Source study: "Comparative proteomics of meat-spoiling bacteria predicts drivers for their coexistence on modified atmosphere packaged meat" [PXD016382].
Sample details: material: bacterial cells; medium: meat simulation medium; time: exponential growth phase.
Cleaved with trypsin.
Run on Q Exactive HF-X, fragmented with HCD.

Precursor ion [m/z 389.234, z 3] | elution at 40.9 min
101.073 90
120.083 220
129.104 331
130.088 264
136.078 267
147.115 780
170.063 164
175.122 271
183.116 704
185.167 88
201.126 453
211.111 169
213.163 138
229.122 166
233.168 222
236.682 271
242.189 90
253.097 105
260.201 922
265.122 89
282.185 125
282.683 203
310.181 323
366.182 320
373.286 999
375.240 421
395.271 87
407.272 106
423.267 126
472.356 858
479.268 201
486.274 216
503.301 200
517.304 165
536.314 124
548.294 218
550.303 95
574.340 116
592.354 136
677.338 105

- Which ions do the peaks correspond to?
  175.12 is y1 +R; 375.24 is y3 +SL; 503.30 is y4 +Q; 574.34 is y5 +A; 229.12 is b2 +LD; 366.18 is b3 +H; 479.27 is b4 +L; 592.35 is b5 +L; 486.27 is y4-NH3; 211.11 is b2-H2O; 201.13 is a2; 101.07 is Q immonium

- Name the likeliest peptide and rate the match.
  LDHLLAQSLR
Match probability: 0.99
Also possible: n/a

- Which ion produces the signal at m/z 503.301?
  The annotation at m/z 503.301 is y4, which stands for the last 4 residues (QSLR), charge 1+.

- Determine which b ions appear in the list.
  b2, b3, b4 and b5.